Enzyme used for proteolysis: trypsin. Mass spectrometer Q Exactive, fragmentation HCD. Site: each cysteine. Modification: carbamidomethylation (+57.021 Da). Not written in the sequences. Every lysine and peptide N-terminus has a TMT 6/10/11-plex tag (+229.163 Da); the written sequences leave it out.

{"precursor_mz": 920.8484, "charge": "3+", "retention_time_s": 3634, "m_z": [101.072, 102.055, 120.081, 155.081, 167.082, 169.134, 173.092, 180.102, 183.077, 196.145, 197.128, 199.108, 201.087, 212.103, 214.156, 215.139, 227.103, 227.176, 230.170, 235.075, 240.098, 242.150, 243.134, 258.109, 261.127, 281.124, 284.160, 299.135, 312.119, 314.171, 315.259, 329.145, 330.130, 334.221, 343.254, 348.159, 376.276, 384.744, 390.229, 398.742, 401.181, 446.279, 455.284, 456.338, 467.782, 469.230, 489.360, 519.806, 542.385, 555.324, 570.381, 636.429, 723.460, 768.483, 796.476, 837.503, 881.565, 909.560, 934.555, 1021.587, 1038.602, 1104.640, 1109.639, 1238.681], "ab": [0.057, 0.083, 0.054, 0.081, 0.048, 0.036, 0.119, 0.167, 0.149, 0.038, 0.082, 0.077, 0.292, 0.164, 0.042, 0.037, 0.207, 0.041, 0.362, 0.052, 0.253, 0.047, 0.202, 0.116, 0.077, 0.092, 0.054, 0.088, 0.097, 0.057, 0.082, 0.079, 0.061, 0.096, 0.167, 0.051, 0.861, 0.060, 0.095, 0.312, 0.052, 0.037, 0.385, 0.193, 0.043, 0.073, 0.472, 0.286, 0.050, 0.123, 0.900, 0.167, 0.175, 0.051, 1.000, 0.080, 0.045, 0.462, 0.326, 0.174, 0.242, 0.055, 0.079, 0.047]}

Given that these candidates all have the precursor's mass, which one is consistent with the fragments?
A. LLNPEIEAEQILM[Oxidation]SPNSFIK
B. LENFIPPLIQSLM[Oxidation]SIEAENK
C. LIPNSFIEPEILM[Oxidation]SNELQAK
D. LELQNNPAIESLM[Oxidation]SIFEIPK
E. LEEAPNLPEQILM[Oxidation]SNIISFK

LLNPEIEAEQILM[Oxidation]SPNSFIK (A). Matched b and y ions per candidate: 16 for A, 2 for B, 3 for C, 2 for D and 3 for E.

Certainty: 99%
Fragment ions: b5 (796.48); b3 (570.38); y1 (376.28); y2 (489.36); b6 (909.56); whole tag (230.17); y6 (934.56); int. EA (201.09); int. EQ-H2O (240.10); b7 (1038.60); int. PE (227.10); int. EI (243.13); b2 (456.34); y4 (723.46); y7 (1021.59); y3 (636.43); b1 (343.25); int. NP (212.10); int. EA-H2O (183.08); int. EA-CO (173.09); int. EQ (258.11); int. EAE-H2O (312.12); int. SPN-H2O (281.12); int. SPN (299.14); E immonium (102.06); a1 (315.26); y5 (837.50); int. AEQ (329.15); b8 (1109.64); int. PE-CO (199.11); int. LM[Oxidation] (261.13); int. PEIE (469.23); int. EAE (330.13); int. IEA (314.17); Q immonium (101.07); F immonium (120.08); int. M[Oxidation]S (235.08); int. LM[Oxidation]S (348.16); a5 (768.48); a3 (542.39); b9 (1238.68); int. QI (242.15); a6 (881.57); y6²⁺ (467.78); int. QI-CO (214.16); int. IL (227.18); int. EI-CO (215.14)